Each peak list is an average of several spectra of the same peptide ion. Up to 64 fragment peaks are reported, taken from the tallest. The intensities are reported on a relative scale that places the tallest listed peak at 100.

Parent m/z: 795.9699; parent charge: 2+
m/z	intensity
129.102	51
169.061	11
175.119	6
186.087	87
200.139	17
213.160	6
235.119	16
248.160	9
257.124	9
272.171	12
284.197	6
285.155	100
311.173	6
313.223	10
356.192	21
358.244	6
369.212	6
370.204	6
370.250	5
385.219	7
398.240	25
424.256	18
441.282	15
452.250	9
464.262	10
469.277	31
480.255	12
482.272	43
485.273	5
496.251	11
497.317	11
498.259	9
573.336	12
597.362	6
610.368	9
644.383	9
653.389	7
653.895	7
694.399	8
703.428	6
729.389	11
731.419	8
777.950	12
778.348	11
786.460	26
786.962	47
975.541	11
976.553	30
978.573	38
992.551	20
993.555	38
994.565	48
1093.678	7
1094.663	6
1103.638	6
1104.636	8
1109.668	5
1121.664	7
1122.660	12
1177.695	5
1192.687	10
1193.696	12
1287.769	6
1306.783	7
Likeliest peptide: GQVLAKP[Oxidation]GTIKPHTK, almost certain
Theoretical neutral mass: 1589.9253 Da
Stretches of unproven order: G1-Q2, P7-I10, T14-K15
Annotated peaks:
y2 +TK 248.160
y3 +H 385.219
y4 +P 482.272
y5 +K 610.368
y9 994.565
y10 +K 1122.660
y11 +A 1193.696
y12 +L 1306.783
y12++ 653.895
y13++ +V 703.428
b2 +GQ 186.087
b3 +V 285.155
b4 +L 398.240
b5 +A 469.277
b11 1109.668
y1-H2O 129.102
y4-H2O 464.262
y9-H2O 976.553
b2-NH3 169.061
b5-NH3 452.250
a4 370.250
a5 441.282
prec-H2O++ 786.962
internal AK 200.139
internal VL 213.160
internal PH 235.119
internal VLA 284.197
internal LAK 313.223
internal AKP[Oxidation]G 370.204

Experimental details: The sample derives from Escherichia coli. The data were collected using HCD fragmentation.